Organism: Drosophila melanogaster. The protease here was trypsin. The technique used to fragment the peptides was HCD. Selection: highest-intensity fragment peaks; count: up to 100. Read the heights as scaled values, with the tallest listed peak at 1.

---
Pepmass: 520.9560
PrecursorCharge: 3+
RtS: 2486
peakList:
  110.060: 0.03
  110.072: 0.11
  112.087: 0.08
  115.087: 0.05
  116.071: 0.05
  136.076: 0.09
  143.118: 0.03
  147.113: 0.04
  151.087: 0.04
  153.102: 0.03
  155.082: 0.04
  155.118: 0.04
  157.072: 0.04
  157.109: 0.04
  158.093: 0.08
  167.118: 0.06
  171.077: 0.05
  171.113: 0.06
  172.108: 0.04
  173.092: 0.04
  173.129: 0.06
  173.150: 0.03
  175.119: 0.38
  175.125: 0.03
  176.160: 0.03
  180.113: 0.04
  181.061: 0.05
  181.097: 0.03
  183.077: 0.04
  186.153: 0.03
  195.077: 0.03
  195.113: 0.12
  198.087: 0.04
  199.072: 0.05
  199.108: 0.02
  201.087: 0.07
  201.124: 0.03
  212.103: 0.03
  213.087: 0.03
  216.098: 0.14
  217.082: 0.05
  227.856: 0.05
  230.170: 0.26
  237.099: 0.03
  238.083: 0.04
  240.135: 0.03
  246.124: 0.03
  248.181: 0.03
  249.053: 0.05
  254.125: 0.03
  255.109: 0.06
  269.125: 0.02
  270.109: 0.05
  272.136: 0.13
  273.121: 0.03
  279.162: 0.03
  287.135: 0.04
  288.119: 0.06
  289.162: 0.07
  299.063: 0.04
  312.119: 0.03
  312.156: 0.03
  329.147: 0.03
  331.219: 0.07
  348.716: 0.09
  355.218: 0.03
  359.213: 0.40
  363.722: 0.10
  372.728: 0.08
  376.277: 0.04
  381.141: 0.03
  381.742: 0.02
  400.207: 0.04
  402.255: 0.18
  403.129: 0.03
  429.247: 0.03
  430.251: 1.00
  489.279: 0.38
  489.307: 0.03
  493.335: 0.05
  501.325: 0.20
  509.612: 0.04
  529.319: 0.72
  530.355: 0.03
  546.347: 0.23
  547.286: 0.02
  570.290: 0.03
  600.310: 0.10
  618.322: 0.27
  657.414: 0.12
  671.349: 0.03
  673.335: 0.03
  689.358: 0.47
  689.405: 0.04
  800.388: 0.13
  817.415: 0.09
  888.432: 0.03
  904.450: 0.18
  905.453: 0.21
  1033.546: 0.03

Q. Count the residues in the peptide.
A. 12 residues in total.

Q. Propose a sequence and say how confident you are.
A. EAVK[TMT6plex]SQAESINR [99%]

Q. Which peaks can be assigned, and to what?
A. y1 at 175.119; y2 at 289.162; y4 at 489.279; y5 at 618.322; y6 at 689.358; y7 at 817.415; y8 at 904.450; b2 at 201.087; b4 at 657.414; b5^2+ at 372.728; y1-H2O at 157.109; y1-NH3 at 158.093; y2-NH3 at 272.136; y5-H2O at 600.310; y6-H2O at 671.349; y7-NH3 at 800.388; y7-H2O^2+ at 400.207; b2-H2O at 183.077; b5-H2O^2+ at 363.722; a2 at 173.092; int SQA-H2O at 269.125; int AES-H2O at 270.109; int SQA at 287.135; int AES at 288.119; int QAE at 329.147; R-NH3 immonium at 112.087; tag ion at 230.170; y8 M+1 at 905.453

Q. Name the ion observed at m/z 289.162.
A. The ion at m/z 289.162 is y2, corresponding to the last 2 residues (NR), charge 1+.

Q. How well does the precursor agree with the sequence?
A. Against the calculated m/z of 520.9563, the error is -0.5 ppm.

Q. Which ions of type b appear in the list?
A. b2, b4 and b5.

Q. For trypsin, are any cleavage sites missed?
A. Number missed: 1, directly after K4.